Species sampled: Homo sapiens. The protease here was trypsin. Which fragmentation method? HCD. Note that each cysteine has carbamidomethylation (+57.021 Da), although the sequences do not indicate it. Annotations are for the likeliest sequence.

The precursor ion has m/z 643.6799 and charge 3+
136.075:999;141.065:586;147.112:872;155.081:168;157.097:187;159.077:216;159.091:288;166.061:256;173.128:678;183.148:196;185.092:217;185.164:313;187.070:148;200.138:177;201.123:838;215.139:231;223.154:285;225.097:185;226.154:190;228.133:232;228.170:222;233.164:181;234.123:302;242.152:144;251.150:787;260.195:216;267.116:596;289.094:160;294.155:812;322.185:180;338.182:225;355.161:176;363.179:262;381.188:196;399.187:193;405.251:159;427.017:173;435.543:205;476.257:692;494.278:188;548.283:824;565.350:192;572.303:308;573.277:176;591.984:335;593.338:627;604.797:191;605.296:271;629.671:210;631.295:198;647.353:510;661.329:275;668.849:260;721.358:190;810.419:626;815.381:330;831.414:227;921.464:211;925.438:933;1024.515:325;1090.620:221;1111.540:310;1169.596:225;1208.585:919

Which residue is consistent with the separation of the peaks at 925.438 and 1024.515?
The spacing of 99.077 matches valine (V), whose residue mass is 99.068.

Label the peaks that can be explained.
imm(Y) (136.075), y1 (147.112), b1 (157.097), internal SL-CO (173.128), internal PS (185.092), internal SL (201.123), internal HS (225.097), internal KP (226.154), internal VK (228.170), y2 (260.195), internal CQ (289.094), b2 (294.155), internal HSL (338.182), b3-H2O (363.179), b3 (381.188), internal PSVD (399.187), b4-H2O (476.257), b4 (494.278), y4 (548.283), b5 (593.338), y10^2 (604.797), y10^2 M+1 (605.296), y5 (647.353), y11^2 (668.849), y6 (810.419), y7 (925.438), y8 (1024.515), y9 (1111.540), y10 (1208.585)

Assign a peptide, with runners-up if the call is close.
[+43.0058]-LHSLVKPSVDYVCQLK
Posterior probability: 99%

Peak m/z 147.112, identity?
m/z 147.112 is identified as y1, representing the last residue (K), charge 1+.

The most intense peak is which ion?
The annotation at m/z 136.075 is imm(Y), which stands for the immonium ion of tyrosine.

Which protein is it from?
Glutathione S-transferase LANCL1 (LANCL1, O43813), residues 240 to 255.

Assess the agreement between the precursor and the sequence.
The deviation from the calculated m/z of 643.6803 is -0.6 ppm.